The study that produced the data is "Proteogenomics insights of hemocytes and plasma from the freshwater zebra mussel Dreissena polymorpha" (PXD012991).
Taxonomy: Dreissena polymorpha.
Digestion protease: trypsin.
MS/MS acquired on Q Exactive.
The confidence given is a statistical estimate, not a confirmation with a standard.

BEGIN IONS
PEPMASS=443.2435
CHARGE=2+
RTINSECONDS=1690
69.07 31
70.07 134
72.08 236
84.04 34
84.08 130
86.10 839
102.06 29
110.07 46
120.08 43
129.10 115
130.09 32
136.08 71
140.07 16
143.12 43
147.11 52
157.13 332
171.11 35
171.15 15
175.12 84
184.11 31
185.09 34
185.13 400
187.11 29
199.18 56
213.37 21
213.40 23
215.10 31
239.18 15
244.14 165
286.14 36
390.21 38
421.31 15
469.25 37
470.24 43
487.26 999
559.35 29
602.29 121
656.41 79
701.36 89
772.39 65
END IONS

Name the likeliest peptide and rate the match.
IAVDPSAGR (confidence 0.99)

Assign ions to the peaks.
487.26,y5
86.10,L/I immonium
185.13,b2
157.13,a2
72.08,V immonium
244.14,y5++
70.07,P immonium
602.29,y6
701.36,y7
175.12,y1
772.39,y8
143.12,int AV-CO
470.24,y5-NH3
390.21,y4
469.25,y5-H2O
286.14,int AVD
171.11,int AV
185.09,int PS
215.10,int VD
187.11,int VD-CO